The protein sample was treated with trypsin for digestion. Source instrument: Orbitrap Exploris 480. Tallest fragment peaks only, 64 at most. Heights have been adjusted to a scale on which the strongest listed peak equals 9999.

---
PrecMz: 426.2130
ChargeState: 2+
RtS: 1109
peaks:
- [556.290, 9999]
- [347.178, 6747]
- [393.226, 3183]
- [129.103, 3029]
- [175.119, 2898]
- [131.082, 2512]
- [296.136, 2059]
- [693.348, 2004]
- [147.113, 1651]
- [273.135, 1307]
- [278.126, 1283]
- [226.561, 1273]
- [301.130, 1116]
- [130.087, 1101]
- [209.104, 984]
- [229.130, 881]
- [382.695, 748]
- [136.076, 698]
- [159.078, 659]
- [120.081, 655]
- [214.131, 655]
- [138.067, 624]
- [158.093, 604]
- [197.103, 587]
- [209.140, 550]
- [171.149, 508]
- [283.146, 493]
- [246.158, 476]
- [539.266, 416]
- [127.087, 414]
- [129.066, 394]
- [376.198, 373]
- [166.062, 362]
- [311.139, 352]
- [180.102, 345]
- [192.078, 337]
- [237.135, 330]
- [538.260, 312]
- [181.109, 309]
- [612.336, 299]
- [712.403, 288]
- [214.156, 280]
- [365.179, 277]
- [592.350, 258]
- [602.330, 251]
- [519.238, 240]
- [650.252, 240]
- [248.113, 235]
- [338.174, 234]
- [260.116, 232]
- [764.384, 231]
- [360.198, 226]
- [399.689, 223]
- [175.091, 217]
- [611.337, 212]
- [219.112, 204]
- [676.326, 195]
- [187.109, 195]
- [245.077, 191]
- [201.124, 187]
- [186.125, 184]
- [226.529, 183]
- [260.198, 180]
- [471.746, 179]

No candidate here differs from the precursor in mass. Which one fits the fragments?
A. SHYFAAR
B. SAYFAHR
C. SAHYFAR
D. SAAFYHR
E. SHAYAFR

C

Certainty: confident
Annotated peaks: y1 175.119 | y2 246.158 | y3 393.226 | y4 556.290 | y5 693.348 | y5++ 347.178 | y6 764.384 | y6++ 382.695 | b2 159.078 | b3 296.136 | y1-NH3 158.093 | y2-NH3 229.130 | y3-NH3 376.198 | y4-NH3 539.266 | y5-NH3 676.326 | b3-H2O 278.126 | a2 131.082 | internal AH-CO 181.109 | internal AH 209.104 | internal FA 219.112 | internal HY-CO 273.135 | internal YF-CO 283.146 | internal HY 301.130 | internal YF 311.139 | internal AHYF 519.238 | F immonium 120.081 | Y immonium 136.076